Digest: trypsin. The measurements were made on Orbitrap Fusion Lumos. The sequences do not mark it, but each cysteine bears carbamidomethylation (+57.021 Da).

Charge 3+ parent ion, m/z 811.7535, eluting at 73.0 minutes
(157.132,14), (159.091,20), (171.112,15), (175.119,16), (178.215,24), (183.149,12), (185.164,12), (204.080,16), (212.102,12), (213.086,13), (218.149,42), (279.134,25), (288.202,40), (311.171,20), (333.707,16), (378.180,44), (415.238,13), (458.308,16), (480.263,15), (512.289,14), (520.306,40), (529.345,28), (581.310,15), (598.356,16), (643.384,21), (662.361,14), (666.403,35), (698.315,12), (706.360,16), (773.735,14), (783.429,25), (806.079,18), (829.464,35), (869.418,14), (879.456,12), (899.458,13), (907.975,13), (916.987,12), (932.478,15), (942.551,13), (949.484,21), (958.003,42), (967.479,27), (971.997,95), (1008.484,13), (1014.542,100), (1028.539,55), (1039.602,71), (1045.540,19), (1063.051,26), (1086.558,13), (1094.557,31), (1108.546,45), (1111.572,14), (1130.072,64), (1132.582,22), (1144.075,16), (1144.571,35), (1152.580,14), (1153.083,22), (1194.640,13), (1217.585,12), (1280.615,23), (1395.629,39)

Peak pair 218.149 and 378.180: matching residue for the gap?
For a gap of 160.031, the match is cysteine (C) with carbamidomethylation, with residue mass 160.031.

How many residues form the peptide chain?
It has 20 residues.

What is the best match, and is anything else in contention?
  VAYWRQAGLSYIRYSQICAK - near certain

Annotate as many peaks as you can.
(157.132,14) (none), (159.091,20) (immonium W), (171.112,15) (b2), (175.119,16) (none), (178.215,24) (none), (183.149,12) (none), (185.164,12) (none), (204.080,16) (none), (212.102,12) (none), (213.086,13) (none), (218.149,42) (y2), (279.134,25) (none), (288.202,40) (none), (311.171,20) (none), (333.707,16) (none), (378.180,44) (y3), (415.238,13) (none), (458.308,16) (none), (480.263,15) (none), (512.289,14) (none), (520.306,40) (none), (529.345,28) (none), (581.310,15) (none), (598.356,16) (none), (643.384,21) (none), (662.361,14) (none), (666.403,35) (none), (698.315,12) (none), (706.360,16) (y6), (773.735,14) (none), (783.429,25) (none), (806.079,18) (precursor-NH3^3+), (829.464,35) (none), (869.418,14) (y7), (879.456,12) (y15^2+), (899.458,13) (b15-NH3^2+), (907.975,13) (b15^2+), (916.987,12) (none), (932.478,15) (b8), (942.551,13) (none), (949.484,21) (none), (958.003,42) (none), (967.479,27) (none), (971.997,95) (b16^2+), (1008.484,13) (y8-NH3), (1014.542,100) (none), (1028.539,55) (b17^2+), (1039.602,71) (none), (1045.540,19) (b9), (1063.051,26) (none), (1086.558,13) (none), (1094.557,31) (none), (1108.546,45) (b18^2+), (1111.572,14) (none), (1130.072,64) (none), (1132.582,22) (b10), (1144.075,16) (b19^2+), (1144.571,35) (b19^2+ 13C), (1152.580,14) (none), (1153.083,22) (none), (1194.640,13) (none), (1217.585,12) (none), (1280.615,23) (none), (1395.629,39) (none)
Another precursor seems to contribute: DPSEARPLTPDSEPLYHAVIAR/3 at m/z 812.08, with 175.119 -> y1 | 213.086 -> b2 | 458.308 -> y4 | 529.345 -> y5 | 666.403 -> y6 | 829.464 -> y7 | 942.551 -> y8 | 967.479 -> b9 | 1039.602 -> y9 | 1395.629 -> b13